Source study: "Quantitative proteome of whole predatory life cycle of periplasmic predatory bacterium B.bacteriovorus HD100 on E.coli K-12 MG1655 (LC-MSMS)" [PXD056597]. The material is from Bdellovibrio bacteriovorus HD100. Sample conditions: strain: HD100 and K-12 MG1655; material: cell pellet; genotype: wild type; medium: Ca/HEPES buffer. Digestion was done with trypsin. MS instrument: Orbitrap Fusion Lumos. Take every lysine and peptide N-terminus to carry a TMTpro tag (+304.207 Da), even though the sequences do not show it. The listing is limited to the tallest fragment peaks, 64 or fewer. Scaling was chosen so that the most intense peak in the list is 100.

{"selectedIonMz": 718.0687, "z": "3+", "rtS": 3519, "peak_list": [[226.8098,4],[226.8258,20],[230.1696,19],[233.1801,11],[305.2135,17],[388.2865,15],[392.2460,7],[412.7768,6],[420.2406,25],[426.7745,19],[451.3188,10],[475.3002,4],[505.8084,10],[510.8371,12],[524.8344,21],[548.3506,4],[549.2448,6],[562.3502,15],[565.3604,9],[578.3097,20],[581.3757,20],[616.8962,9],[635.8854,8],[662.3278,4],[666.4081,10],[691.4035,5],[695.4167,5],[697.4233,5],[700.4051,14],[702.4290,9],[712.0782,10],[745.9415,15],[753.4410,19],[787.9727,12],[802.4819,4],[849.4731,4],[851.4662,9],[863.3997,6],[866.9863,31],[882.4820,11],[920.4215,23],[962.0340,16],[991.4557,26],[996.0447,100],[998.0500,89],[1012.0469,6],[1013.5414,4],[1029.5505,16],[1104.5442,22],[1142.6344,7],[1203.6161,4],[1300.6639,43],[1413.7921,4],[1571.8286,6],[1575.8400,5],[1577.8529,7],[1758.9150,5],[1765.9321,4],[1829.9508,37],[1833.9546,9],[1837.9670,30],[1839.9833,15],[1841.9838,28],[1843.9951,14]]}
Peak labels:
  1300.6639 y12
  866.9863 y13^2
  991.4557 y9
  420.2406 b1
  920.4215 y8
  1104.5442 y10
  524.8344 b4^2
  581.3757 b5^2
  426.7745 b2^2
  305.2135 cleaved tag
  745.9415 b9^2
  702.4290 b8^2
  616.8962 b6^2
  392.2460 a1
  549.2448 y4
  863.3997 y7
  475.3002 b3^2
  1203.6161 y11
  662.3278 y5
  802.4819 b10^2
Possible peptides:
1. DKPVLAGNSIMQDR [90%]
Modifications: only the fixed ones
Calculated monoisotopic mass: 2151.1967 Da
Mass error: -5.8 ppm
Backbone bonds with an ion: 10 of 13
Precursor neutral mass: 2151.184 Da
Order not fixed by the main ion series: M11-R14
Looks chimeric with: SADKIFESTNK/3 at m/z 718.09, with y1 451.3188, y2 565.3604, b3 578.3097, y3 666.4081, y4 753.4410, y5 882.4820, y6 1029.5505, y7 1142.6344